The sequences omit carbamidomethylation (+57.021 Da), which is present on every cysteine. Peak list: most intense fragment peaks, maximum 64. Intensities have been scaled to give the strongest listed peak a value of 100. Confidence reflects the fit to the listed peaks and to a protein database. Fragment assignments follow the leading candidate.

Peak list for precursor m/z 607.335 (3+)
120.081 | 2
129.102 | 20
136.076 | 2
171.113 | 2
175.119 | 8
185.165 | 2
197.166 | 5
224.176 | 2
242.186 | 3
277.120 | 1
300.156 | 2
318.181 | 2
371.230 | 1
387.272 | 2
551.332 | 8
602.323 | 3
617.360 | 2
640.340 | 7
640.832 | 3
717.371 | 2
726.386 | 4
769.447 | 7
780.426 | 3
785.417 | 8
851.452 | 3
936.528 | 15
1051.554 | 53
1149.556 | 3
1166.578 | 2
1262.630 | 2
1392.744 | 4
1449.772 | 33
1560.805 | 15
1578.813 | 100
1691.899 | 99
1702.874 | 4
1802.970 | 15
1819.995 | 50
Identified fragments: {"y1": 175.119, "y3": 387.272, "y5": 617.360, "y6": 780.426, "y7": 936.528, "y8": 1051.554, "y9": 1166.578, "y10++": 640.340, "y11": 1392.744, "y12": 1449.772, "y13": 1578.813, "y14": 1691.899, "b2": 242.186, "b3": 371.230, "b7": 769.447, "b10++": 602.323, "b12++": 717.371, "y9-NH3": 1149.556, "y10-NH3": 1262.630, "y13-H2O": 1560.805, "b2-H2O": 224.176, "p": 1819.995, "int GI": 171.113, "int LEG": 300.156, "immonium Y": 136.076}
First choice: KLEGILDDRYTELVR, firm, 99%
Elemental formula: C80H134N22O26; Intensity explained: 84%; Bonds covered: 12 of 14; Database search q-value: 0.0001; Protein match: Atlastin-like isoform X1 (LOC113501762, A0A7E5WDP5); Protein's organism: Trichoplusia ni; Neutral mass: 1818.983 Da; Residues whose order the peaks leave open: T11-E12, L13-V14

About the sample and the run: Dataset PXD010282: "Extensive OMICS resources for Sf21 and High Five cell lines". The study's record names Spodoptera frugiperda and Trichoplusia ni. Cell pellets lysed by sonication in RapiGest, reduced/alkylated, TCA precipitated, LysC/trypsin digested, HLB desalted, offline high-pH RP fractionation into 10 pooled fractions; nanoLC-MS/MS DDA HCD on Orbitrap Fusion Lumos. Sample conditions: strain: High Five; material: cells; extract: tryptic peptides, high pH reversed-phase prefractionated; method: MaxQuant Andromeda peak list, HCD FTMS. Proteins were proteolysed with trypsin. The software merged each recognised isotope cluster into one peak at charge 1.